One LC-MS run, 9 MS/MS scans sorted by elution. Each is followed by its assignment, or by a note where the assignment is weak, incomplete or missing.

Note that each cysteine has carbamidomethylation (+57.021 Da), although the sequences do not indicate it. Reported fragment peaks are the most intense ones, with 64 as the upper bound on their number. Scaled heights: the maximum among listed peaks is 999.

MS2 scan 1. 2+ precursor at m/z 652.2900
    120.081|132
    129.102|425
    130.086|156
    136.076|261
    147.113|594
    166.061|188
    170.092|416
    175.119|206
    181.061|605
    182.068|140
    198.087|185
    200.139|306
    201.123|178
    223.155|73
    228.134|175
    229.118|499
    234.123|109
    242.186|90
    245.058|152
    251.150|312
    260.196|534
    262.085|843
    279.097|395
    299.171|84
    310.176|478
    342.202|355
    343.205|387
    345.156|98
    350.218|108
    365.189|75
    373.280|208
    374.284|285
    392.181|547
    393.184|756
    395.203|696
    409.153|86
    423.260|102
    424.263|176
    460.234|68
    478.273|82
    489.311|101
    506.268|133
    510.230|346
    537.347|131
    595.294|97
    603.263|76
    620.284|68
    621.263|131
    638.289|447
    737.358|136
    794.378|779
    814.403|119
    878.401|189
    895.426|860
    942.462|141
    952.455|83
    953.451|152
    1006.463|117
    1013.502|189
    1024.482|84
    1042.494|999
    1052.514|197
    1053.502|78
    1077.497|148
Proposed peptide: NM(ox)FTGVQN(deam)GYR, firm
Theoretical neutral mass: 1302.5663 Da; Backbone bonds with an ion: 8 of 10; Neutral mass: 1302.565 Da
Assignments:
  1042.494 y9
  895.426 y8
  262.085 b2
  794.378 y7
  395.203 y3
  638.289 y5
  510.230 y4
  136.076 Imm-Y
  175.119 y1
  878.401 y8-NH3
  198.087 b2-CH4SO
  245.058 b2-NH3
  737.358 y6
  120.081 Imm-F
  621.263 y5-NH3
  345.156 b3-CH4SO
  409.153 b3
  1024.482 y9-H2O

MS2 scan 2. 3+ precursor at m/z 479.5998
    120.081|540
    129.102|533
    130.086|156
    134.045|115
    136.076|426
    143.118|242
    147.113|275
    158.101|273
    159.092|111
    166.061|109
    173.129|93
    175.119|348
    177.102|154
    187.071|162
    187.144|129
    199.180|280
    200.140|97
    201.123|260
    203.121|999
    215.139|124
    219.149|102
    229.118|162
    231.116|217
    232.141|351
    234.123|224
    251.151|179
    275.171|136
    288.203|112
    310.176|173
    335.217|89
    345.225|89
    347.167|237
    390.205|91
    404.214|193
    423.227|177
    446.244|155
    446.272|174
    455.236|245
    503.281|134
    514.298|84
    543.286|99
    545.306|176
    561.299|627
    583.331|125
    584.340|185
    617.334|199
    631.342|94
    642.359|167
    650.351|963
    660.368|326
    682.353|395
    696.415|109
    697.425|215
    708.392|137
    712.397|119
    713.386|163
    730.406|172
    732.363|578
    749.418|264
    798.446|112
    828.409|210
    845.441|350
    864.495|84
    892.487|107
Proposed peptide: LEREPGPLVVN(deam)GR, good
Theoretical neutral mass: 1435.7783 Da; Backbone bonds with an ion: 6 of 12; Neutral mass: 1435.778 Da
Assignments:
  682.353 b6
  232.141 y2
  175.119 y1
  347.167 y3
  545.306 y5
  215.139 a2
  892.487 b8
  390.205 b7^2
  864.495 a8

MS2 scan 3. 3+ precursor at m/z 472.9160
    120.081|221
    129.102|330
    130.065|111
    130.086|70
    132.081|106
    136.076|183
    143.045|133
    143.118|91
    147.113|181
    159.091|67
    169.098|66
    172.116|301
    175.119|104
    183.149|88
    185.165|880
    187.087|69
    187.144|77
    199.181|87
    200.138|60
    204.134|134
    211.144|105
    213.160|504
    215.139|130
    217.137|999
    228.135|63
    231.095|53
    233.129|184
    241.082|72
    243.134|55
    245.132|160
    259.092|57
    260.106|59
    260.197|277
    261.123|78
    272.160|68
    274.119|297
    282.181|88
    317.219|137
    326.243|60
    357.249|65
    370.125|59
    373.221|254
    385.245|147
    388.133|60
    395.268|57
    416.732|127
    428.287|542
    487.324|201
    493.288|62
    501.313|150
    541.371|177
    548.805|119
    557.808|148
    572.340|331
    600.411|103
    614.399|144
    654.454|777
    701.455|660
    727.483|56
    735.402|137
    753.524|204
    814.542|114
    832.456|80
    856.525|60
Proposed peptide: DWEEELLKPTR isolated at M+1, good
Theoretical neutral mass: 1414.7092 Da; Backbone bonds with an ion: 8 of 10; Neutral mass: 1415.726 Da (M+1 peak)
Assignments:
  274.119 a2
  373.221 y3
  501.313 y4
  557.808 y9^2
  614.399 y5
  548.805 y9-H2O^2
  175.119 y1
  159.091 Imm-W
  493.288 y8^2
  856.525 y7
  727.483 y6

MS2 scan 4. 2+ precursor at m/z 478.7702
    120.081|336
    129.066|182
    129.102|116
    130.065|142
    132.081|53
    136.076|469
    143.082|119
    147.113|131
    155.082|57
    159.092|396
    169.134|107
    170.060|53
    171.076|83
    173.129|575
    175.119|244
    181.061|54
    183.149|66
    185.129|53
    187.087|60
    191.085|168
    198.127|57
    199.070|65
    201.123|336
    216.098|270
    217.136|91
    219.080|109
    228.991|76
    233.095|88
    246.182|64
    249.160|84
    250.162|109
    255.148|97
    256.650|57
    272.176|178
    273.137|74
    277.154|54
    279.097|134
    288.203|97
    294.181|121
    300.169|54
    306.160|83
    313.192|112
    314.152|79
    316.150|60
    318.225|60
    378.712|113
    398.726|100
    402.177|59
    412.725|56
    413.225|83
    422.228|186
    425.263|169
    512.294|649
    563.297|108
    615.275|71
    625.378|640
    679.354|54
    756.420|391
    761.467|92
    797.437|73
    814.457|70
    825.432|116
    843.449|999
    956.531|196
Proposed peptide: LSMLSHLR, firm
Theoretical neutral mass: 955.5273 Da; Backbone bonds with an ion: 7 of 7; Neutral mass: 955.526 Da
Assignments:
  843.449 y7
  512.294 y4
  625.378 y5
  173.129 a2
  756.420 y6
  201.123 b2
  175.119 y1
  956.531 prec
  422.228 y7^2
  425.263 y3
  191.085 int. SM-CO
  825.432 y7-H2O
  378.712 y6^2
  313.192 y5^2
  219.080 int. SM
  288.203 y2
  413.225 y7-H2O^2
  314.152 b3-H2O
  256.650 y4^2

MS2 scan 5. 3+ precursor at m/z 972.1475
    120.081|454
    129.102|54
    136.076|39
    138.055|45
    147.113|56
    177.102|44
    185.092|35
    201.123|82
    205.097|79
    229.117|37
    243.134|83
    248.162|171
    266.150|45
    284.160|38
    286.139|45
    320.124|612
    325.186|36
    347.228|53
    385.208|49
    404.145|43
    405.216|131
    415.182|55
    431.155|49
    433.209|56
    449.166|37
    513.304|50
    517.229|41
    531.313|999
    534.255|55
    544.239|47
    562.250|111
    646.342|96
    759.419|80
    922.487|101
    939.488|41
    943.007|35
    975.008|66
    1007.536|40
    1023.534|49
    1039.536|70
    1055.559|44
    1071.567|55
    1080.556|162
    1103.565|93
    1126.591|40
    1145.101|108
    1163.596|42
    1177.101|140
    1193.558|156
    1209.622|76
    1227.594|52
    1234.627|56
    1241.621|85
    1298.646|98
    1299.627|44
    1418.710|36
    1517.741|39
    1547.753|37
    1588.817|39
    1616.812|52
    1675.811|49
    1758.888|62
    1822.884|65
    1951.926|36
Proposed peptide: FGDLEFQEARPGGLVAMGTYLDPSITK isolated at M+2, good
Theoretical neutral mass: 2911.4426 Da; Backbone bonds with an ion: 9 of 26; Neutral mass: 2913.421 Da (M+2 peak)
Assignments:
  320.124 b3
  120.081 Imm-F
  248.162 y2
  1193.558 b10
  405.216 a4
  562.250 b5
  205.097 b2
  433.209 b4
  147.113 y1
  534.255 a5
  415.182 int. GDLE
  129.102 y1-H2O
  1616.812 b15
  544.239 b5-H2O
  286.139 int. GDL
  177.102 a2
  1588.817 a15
  1517.741 b14
  136.076 Imm-Y
  325.186 int. PGGL

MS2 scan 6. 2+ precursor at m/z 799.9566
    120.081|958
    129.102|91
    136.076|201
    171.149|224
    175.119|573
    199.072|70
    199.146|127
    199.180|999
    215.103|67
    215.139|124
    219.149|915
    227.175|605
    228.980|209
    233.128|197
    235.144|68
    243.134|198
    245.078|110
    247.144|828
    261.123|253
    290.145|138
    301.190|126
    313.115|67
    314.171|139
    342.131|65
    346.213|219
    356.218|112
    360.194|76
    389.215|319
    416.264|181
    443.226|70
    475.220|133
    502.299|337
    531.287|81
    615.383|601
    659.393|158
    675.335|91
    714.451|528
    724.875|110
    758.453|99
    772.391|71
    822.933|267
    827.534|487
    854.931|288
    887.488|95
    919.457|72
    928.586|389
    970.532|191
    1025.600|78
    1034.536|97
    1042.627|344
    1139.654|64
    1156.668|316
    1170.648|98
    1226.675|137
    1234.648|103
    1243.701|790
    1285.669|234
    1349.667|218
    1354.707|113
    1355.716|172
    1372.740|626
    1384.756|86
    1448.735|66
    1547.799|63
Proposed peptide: unidentified
Neutral mass: 1597.899 Da

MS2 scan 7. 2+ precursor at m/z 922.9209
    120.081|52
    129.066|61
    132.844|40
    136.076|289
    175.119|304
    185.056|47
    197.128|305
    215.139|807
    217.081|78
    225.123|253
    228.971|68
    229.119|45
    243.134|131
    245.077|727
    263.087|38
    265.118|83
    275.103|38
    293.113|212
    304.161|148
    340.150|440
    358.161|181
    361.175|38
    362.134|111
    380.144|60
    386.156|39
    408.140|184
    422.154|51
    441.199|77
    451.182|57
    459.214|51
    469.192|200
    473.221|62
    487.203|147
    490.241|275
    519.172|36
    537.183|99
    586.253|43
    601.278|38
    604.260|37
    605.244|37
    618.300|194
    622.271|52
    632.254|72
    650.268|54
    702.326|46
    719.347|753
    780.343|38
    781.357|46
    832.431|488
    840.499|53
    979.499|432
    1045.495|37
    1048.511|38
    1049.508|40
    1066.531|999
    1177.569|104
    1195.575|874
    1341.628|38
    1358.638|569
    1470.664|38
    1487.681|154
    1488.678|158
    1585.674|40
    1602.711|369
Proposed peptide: no reliable match
Neutral mass: 1843.827 Da

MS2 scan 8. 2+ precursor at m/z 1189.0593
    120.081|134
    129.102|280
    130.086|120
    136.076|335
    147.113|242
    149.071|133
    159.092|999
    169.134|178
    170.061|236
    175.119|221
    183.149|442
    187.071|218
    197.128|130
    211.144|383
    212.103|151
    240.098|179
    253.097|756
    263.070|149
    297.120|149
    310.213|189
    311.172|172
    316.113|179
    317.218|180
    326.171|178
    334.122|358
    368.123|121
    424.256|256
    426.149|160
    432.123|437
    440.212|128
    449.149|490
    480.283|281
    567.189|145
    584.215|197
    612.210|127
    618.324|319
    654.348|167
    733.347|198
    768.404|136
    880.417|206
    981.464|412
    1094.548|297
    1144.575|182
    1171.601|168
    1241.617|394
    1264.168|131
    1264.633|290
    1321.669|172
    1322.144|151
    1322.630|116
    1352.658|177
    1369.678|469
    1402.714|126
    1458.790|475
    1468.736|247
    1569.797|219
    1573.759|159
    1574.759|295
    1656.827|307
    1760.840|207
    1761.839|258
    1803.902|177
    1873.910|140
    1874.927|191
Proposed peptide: EQGEEFSTVQFLTFDLENSR isolated at M+1, firm
Theoretical neutral mass: 2375.0917 Da; Backbone bonds with an ion: 12 of 19; Neutral mass: 2376.104 Da (M+1 peak)
Assignments:
  1369.678 y11
  981.464 y8
  1241.617 y10
  618.324 y5
  1656.827 y14
  1094.548 y9
  1468.736 y12
  175.119 y1
  1569.797 y13
  880.417 y7
  733.347 y6
  240.098 b2-H2O
  316.113 int. GEE
  1352.658 y11-NH3
  1803.902 y15
  297.120 b3-H2O
  120.081 Imm-F

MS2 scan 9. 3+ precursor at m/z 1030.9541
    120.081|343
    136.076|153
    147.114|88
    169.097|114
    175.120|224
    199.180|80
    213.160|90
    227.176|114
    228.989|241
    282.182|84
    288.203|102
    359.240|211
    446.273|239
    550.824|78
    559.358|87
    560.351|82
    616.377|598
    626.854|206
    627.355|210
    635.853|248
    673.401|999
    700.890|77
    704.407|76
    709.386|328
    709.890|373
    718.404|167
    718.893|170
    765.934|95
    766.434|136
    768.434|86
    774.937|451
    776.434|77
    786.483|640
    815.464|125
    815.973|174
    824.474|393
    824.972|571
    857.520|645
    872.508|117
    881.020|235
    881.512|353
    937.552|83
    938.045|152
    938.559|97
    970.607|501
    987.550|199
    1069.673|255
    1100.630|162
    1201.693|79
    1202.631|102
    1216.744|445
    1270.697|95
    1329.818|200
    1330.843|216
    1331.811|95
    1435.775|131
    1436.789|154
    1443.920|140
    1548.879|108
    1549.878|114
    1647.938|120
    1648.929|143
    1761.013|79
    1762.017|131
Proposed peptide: ESSLTRSLILTSFLVLIFVLAIGGLSALR isolated at M+1, firm
Theoretical neutral mass: 3088.8264 Da; Backbone bonds with an ion: 19 of 28; Neutral mass: 3089.840 Da (M+1 peak)
Assignments:
  673.401 y7
  857.520 y9
  786.483 y8
  616.377 y6
  824.972 b15^2 M+1
  970.607 y10
  774.937 b14^2
  1216.744 y12
  824.474 b15^2
  709.890 b13-NH3^2
  120.081 Imm-F
  709.386 b13-H2O^2
  1069.673 y11
  635.853 b12-H2O^2
  446.273 y4
  881.020 b16^2
  175.120 y1
  359.240 y3
  1329.818 y13
  987.550 b9
  718.404 b13^2
  1100.630 b10
  1436.789 b13 M+1
  1648.929 b15 M+1
  766.434 b14-NH3^2
  1435.775 b13
  1762.017 b16 M+1
  815.464 b15-H2O^2
  1647.938 b15
  872.508 b16-NH3^2
  1549.878 b14 M+1
  227.176 int. LI
  1548.879 b14
  288.203 y2
  765.934 b14-H2O^2
  1270.697 b12-H2O
  213.160 int. LV
  559.358 y5
  937.552 b17^2
  199.180 int. LI-CO
  1761.013 b16
  1201.693 b11
  550.824 b10^2

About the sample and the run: The sample: organism: Metallosphaera javensis; material: whole cells; treatment: none (host monoculture). Enzyme: trypsin. Which instrument and fragmentation? Orbitrap Exploris 480 and HCD.